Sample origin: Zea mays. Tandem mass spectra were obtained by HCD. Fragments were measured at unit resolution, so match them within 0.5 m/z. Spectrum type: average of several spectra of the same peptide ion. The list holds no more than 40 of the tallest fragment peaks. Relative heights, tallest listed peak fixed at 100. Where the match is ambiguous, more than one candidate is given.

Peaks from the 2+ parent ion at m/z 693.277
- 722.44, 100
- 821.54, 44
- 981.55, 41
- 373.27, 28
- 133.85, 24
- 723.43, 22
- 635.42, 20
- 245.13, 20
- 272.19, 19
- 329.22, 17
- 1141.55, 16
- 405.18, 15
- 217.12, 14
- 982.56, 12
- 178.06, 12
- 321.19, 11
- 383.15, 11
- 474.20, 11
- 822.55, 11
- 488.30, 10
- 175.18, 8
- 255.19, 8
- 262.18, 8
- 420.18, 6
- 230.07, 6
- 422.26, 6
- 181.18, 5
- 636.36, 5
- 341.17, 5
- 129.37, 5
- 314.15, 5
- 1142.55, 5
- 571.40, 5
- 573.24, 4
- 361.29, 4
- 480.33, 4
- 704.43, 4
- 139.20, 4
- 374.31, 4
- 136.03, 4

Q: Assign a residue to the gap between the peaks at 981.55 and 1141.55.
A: Taking the difference yields 160.00, in agreement with cysteine (C) with carbamidomethylation, residue mass 160.03.

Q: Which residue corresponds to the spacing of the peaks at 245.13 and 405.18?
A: The step is 160.05; cysteine (C) with carbamidomethylation has residue mass 160.03 and matches it.

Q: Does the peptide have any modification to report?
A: Yes, the peptide carries carbamidomethylation on C3 and carbamidomethylation on C4.

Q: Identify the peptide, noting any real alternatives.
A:
1. DEC[Carbamidomethyl]C[Carbamidomethyl]VSFDTPR (99%)

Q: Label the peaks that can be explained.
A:
* 175.18 = y1
* 217.12 = a2
* 245.13 = b2
* 255.19 = y2-NH3
* 272.19 = y2
* 373.27 = y3
* 374.31 = y3 M+1
* 405.18 = b3
* 488.30 = y4
* 571.40 = y9++
* 635.42 = y5
* 636.36 = y5 M+1
* 704.43 = y6-H2O
* 722.44 = y6
* 723.43 = y6 M+1
* 821.54 = y7
* 822.55 = y7 M+1
* 981.55 = y8
* 982.56 = y8 M+1
* 1141.55 = y9
* 1142.55 = y9 M+1

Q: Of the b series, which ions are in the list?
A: b2 and b3.

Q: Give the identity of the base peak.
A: At m/z 722.44 the ion is y6, which denotes the last 6 residues (SFDTPR), charge 1+.

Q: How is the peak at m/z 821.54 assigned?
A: The peak at m/z 821.54 comes from y7, that is, the last 7 residues (VSFDTPR), charge 1+.

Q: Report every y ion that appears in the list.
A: y1, y2, y3, y4, y5, y6, y7, y8 and y9.